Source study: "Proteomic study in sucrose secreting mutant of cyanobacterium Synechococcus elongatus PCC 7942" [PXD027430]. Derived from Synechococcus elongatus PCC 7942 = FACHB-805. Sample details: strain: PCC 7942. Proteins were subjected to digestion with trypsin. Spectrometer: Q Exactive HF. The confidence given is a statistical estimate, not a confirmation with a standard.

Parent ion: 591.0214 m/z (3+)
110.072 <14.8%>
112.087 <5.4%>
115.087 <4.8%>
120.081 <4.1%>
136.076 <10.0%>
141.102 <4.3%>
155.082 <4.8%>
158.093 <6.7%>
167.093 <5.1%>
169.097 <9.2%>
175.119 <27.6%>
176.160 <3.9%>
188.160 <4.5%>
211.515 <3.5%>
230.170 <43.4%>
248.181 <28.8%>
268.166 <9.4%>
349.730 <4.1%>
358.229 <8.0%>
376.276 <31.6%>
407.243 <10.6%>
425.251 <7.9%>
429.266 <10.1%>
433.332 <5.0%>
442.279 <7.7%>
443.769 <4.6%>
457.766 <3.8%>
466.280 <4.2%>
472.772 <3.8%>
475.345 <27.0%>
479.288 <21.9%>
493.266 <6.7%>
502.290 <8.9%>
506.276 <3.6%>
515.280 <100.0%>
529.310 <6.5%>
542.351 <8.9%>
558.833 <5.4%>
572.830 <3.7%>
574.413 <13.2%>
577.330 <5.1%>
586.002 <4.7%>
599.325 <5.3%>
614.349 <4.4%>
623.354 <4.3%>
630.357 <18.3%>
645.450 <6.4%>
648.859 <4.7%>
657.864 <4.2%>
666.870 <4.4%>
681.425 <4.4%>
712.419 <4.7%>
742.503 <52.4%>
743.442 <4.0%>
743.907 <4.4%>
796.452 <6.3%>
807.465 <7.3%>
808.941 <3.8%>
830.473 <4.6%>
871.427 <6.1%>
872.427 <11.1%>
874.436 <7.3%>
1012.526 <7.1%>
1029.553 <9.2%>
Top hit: [+229.1629]-QALRDTDPAVVK[+229.1629] 99%
Molecular formula: C72[13C]8H137N19[15N]2O23 | Error: +1.0 ppm | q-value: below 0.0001 | Observed mass: 1770.042 Da | Stretches of unproven order: none
Marked peaks: [(376.276, "y1"), (475.345, "y2"), (574.413, "y3"), (645.450, "y4"), (742.503, "y5"), (358.229, "b1"), (429.266, "b2"), (542.351, "b3"), (349.730, "b4^2"), (407.243, "b5^2"), (457.766, "b6^2"), (1029.553, "b7"), (515.280, "b7^2"), (599.325, "b9^2"), (648.859, "b10^2"), (681.425, "b4-NH3"), (796.452, "b5-NH3"), (1012.526, "b7-NH3"), (506.276, "b7-H2O^2"), (141.102, "int. PA-CO"), (169.097, "int. PA"), (268.166, "int. PAV"), (112.087, "imm R-NH3"), (230.170, "tag ion")]
Probable second peptide in the scan: [+229.1629]-TRLETNSITSPGLR, charge 3, m/z 592.01; its peaks: y1 175.119, y4 442.279, y5 529.310, y6 630.357, y7 743.442, y8 830.473